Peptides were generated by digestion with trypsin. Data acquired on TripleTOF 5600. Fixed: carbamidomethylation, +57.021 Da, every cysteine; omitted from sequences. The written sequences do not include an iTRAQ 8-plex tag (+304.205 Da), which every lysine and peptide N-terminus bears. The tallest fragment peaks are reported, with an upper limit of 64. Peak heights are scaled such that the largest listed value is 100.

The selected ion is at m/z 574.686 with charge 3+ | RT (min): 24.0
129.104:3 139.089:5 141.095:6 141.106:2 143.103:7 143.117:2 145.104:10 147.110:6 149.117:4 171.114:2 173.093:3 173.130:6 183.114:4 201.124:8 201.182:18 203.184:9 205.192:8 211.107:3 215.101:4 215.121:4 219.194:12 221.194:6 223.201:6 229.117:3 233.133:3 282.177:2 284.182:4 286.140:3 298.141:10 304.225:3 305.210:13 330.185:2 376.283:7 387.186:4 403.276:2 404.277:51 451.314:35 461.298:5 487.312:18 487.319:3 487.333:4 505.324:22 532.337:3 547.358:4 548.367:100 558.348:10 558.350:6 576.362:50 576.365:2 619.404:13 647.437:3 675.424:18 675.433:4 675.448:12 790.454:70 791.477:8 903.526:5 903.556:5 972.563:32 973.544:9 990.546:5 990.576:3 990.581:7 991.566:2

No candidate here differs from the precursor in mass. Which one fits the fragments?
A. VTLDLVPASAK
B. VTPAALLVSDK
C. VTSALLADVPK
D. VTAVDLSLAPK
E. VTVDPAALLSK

D
The b and y ion matches total 3 for A, 3 for B, 5 for C, 9 for D and 3 for E.

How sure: very high
Peak annotations: int TA at 173.093, int LS-H2O at 183.114, int LS at 201.124, int VD at 215.101, int DL at 229.117, int LAP at 282.177, int AVD at 286.140, intact tag at 305.210, a1 at 376.283, int TAVD at 387.186, b1 at 404.277, y1 at 451.314, b2-H2O at 487.319, b2 at 505.324, y2 at 548.367, b3-H2O at 558.350, b3 at 576.365, y3 at 619.404, a4 at 647.437, b4 at 675.433, b5 at 790.454, b6 at 903.526, b7-H2O at 972.563, b7 at 990.576